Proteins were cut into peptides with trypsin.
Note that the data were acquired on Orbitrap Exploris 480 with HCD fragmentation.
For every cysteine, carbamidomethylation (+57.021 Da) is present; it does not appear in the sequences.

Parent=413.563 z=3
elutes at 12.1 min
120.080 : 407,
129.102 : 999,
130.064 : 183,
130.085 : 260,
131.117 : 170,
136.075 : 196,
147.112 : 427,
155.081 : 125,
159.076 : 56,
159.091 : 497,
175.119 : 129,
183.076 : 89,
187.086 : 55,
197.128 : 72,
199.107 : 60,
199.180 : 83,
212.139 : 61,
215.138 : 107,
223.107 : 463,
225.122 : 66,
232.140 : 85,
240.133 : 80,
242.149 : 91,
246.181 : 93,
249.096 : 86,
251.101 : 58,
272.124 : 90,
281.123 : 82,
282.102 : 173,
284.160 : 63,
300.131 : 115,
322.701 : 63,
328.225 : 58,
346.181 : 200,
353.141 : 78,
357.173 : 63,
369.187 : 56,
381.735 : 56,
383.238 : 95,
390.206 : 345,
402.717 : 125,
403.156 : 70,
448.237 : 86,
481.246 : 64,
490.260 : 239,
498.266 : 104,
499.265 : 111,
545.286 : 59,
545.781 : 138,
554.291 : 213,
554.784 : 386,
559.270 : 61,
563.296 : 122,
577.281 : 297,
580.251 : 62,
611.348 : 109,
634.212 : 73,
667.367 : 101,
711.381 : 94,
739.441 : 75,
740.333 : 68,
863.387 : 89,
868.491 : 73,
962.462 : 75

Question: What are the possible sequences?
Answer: LQEEKLDHVK
Est. probability: 99%

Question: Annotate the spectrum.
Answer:
129.102,y1-H2O
130.085,y1-NH3
147.112,y1
225.122,b2-NH3
242.149,b2
246.181,y2
383.238,y3
481.246,y4-NH3
490.260,y8-H2O^2
498.266,y4
499.265,y8^2
554.291,y9-H2O^2
554.784,y9-NH3^2
563.296,y9^2
611.348,y5
739.441,y6
868.491,y7

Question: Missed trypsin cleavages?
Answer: Yes: after K5 (1 in all).

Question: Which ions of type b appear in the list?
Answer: b2.

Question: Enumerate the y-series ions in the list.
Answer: y1, y2, y3, y4, y5, y6, y7, y8 and y9.